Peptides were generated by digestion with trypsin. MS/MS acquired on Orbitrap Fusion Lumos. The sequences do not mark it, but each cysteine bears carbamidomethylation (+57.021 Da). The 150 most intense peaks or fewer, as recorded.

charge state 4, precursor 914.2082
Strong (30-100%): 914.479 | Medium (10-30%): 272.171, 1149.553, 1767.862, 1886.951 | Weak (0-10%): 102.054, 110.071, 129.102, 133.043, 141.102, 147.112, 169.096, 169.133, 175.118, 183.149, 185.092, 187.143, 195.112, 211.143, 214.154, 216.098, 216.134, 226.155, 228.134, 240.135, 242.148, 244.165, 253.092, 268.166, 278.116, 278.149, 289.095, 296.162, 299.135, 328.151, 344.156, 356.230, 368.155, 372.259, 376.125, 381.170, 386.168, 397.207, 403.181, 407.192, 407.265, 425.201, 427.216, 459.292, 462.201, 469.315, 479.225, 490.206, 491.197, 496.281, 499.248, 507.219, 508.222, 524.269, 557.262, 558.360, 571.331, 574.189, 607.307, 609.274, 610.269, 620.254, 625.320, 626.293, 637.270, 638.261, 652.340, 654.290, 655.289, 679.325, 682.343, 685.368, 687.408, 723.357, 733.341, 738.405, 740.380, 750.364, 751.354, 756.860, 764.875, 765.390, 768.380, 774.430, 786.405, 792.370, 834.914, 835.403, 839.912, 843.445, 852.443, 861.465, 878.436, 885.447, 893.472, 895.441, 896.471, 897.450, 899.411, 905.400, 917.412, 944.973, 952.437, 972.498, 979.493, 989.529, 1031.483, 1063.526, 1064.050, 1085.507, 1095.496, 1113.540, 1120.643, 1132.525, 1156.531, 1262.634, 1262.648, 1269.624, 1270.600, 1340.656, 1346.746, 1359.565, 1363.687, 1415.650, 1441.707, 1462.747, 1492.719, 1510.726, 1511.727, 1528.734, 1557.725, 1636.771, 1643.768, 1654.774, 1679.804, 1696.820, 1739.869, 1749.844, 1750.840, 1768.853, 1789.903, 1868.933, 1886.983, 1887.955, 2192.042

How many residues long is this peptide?
Residue count: 35.

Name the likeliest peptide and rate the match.
LPSNSLGFTATHNTSPAAPPTEVTICQSSEVSKPK (very high, 99%)

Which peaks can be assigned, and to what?
102.054: immonium E, 110.071: immonium H, 129.102: y1-H2O, 133.043: immonium C(cam), 141.102: int(PA-CO), 147.112: y1, 169.096: int(PA), 183.149: a2, 185.092: int(PS), 195.112: int(PP), 211.143: b2, 216.098: int(NT), 216.134: int(SK), 226.155: y2-H2O, 240.135: int(PAA), 244.165: y2, 278.149: int(PPT-H2O), 289.095: int(CQ), 296.162: int(PPT), 299.135: int(PSN), 328.151: int(PTE), 372.259: y3, 376.125: int(CQS), 386.168: int(PSNS), 403.181: int(SSEV), 425.201: int(PPTE), 427.216: int(PTEV), 459.292: y4, 499.248: b5, 524.269: int(PPTEV), 558.360: y5, 625.320: int(PPTEVT), 682.343: y12++, 687.408: y6, 723.357: y13-NH3++, 764.875: b15++, 774.430: y7, 839.912: b17-H2O++, 843.445: y8-H2O, 861.465: y8, 895.441: y16++, 972.498: y9-NH3, 979.493: y18++, 989.529: y9, 1063.526: y20++, 1132.525: y10-NH3, 1149.553: y10, 1262.648: y11, 1340.656: b13, 1363.687: y12, 1441.707: b14, 1462.747: y13, 1510.726: b15-H2O, 1511.727: b15-H2O 13C, 1528.734: b15, 1679.804: b17-NH3, 1696.820: b17, 1739.869: a18, 1749.844: b18-H2O, 1750.840: b18-H2O 13C, 1767.862: b18, 1768.853: b18 13C, 1789.903: y16, 1868.933: y17-H2O, 1886.951: y17, 1887.955: y17 13C, 2192.042: b22